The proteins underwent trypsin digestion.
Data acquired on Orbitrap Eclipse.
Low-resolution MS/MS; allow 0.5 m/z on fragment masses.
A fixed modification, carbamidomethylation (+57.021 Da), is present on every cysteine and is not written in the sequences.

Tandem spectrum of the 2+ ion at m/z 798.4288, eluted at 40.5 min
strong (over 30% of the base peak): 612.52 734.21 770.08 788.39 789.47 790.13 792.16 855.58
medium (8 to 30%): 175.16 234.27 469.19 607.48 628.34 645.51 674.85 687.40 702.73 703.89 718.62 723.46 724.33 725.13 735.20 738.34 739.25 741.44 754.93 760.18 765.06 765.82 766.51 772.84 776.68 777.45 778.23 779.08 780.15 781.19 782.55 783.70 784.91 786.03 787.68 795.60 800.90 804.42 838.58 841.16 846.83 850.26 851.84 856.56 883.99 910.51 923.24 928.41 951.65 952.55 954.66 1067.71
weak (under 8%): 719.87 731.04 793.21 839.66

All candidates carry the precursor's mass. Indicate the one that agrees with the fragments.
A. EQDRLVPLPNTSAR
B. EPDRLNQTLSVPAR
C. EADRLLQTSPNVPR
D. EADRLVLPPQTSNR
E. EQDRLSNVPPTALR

Option A: EQDRLVPLPNTSAR.

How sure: very strong
Labelled peaks: y1 (175.16), y11 2+ (612.52), y6-NH3 (628.34), y6 (645.51), b6-H2O (723.46), b6-NH3 (724.33), y13 2+ (734.21), b6 (741.44), precursor-H2O 2+ (789.47), b7 (838.58), y8 (855.58), y8 isotope (856.56), b8 (951.65), b8 isotope (952.55), y9 (954.66), y10 (1067.71)